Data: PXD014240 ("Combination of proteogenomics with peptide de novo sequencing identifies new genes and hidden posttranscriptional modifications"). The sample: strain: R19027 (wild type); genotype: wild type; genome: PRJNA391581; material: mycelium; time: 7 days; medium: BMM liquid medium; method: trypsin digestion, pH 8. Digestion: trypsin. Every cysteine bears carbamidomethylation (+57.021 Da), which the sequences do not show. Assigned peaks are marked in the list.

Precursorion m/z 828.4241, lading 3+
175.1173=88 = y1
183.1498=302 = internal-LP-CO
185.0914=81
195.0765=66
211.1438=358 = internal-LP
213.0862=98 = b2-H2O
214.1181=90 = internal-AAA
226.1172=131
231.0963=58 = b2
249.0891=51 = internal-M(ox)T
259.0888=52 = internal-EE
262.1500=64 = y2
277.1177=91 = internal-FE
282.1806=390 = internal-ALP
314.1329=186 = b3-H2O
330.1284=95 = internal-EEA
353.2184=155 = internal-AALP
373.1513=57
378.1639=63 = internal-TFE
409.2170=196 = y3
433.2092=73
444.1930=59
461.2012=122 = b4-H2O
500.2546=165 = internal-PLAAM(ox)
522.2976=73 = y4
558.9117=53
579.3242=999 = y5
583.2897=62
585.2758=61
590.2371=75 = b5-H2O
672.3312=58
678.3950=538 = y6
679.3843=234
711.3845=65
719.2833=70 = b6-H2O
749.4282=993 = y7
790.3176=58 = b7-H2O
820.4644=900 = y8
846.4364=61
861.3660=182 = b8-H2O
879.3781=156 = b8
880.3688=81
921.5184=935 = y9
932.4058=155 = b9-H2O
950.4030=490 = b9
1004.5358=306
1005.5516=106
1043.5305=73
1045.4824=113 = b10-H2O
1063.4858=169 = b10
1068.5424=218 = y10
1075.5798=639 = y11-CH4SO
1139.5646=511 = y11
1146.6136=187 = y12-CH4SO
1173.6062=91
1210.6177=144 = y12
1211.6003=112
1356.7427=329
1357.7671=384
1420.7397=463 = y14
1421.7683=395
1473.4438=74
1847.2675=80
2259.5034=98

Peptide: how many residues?
Residues: 24.

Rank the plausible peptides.
  ETTFEEAAALPLAAM(ox)TAAVGLFSR - 99%

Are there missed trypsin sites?
No.

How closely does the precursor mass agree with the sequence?
Using the theoretical m/z of 828.4211, one obtains an error of +3.7 ppm.